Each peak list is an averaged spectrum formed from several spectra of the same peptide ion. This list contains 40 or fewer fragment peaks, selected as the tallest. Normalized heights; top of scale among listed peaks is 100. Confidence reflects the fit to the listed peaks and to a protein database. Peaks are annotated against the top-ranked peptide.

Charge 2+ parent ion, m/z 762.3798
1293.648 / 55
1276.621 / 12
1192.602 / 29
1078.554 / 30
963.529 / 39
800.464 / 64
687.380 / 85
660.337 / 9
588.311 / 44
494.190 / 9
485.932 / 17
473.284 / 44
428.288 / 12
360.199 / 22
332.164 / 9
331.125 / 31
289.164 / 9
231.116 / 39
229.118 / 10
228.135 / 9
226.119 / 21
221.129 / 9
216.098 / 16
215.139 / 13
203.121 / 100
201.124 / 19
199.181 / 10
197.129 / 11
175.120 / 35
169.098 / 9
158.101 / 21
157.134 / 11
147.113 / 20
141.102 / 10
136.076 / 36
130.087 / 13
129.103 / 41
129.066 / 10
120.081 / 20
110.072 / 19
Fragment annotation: Imm-Y at 136.076 | y1 at 175.120 | internal-VT at 201.124 | a2 at 203.121 | internal-TN at 216.098 | internal-DI at 229.118 | b2 at 231.116 | y2 at 289.164 | internal-TND at 331.125 | b3 at 332.164 | y3 at 360.199 | y4 at 473.284 | internal-TNDY at 494.190 | y5 at 588.311 | y6 at 687.380 | y7 at 800.464 | y8 at 963.529 | y9 at 1078.554 | y10 at 1192.602 | y11-NH3 at 1276.621 | y11 at 1293.648
Possible identities:
1. MVTNDYIVDIANR | almost certain
Formula: C65H106N18O22S
Matched intensity: 72%
Bonds covered: 11 of 12
Source protein: Curli production assembly/transport component CsgF (csgF, P0AE98)
Residues: 95-107
Species: Escherichia coli
Residues whose order the peaks leave open: M1-V2

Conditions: Organism(s): Escherichia coli. The data were collected using HCD fragmentation.